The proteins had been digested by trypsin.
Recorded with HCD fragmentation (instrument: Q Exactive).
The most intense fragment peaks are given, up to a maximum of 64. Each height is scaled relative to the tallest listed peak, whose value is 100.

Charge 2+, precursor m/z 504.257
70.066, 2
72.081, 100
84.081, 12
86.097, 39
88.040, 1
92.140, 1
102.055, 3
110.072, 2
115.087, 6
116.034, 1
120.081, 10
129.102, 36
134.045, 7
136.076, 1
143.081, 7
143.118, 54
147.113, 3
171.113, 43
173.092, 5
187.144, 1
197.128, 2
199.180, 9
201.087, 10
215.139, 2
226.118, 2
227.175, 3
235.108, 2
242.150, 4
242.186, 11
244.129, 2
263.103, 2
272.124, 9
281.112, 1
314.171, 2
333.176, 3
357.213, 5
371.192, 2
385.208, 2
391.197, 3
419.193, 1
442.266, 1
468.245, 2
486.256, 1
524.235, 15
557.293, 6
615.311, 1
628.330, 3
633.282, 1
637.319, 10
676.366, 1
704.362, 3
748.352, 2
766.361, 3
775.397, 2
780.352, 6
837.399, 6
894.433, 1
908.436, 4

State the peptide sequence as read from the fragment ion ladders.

The precursor ion (m/z 504.257, charge 2+) has a neutral mass of 1006.499 Da.

y-ion series, C-terminus onward, starting at 19.018 (water plus a proton):
y1 134.045: +115.027 = D
y2 281.112: +147.067 = F
y4 524.235: +243.123 = tentatively D + K, or R + S, order unknown
y5 637.319: +113.084 = L/I
y6 766.361: +129.042 = E
y7 837.399: +71.038 = A
y8 908.436: +71.037 = A
Delta mass, final y ion to intact peptide (MH+): 99.07 = V

b series (read from the N-terminus; start 1.007, a proton):
b2 171.113: +170.106 = tentatively A + V, or G + L/I, order unknown
b3 242.150: +71.037 = A
b4 371.192: +129.042 = E

That gives VAAEL<243.123>FD; these steps do not settle the rest. L stands for leucine or isoleucine, which have the same mass.

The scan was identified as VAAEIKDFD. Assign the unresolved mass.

243.123 = KD (calculated 243.122)
Total: 1006.497 Da calculated, 1006.499 Da from the precursor.

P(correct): 0.99
Labelled peaks: 72.081 V immonium, 143.118 a2, 171.113 b2, 86.097 L/I immonium, 524.235 y4, 84.081 K-NH3 immonium, 242.186 IK internal, 201.087 AE internal, 120.081 F immonium, 637.319 y5, 272.124 AAE internal, 143.081 AA internal, 134.045 y1, 837.399 y7, 115.087 AA-CO internal, 173.092 AE-CO internal, 357.213 IKD internal, 242.150 b3, 908.436 y8, 102.055 E immonium, 766.361 y6, 391.197 KDF internal, 244.129 KD internal, 314.171 AEI internal, 385.208 AAEI internal, 371.192 b4, 263.103 y2-H2O, 748.352 y6-H2O, 88.040 D immonium, 486.256 EIKD internal, 281.112 y2, 442.266 AEIK internal, 116.034 y1-H2O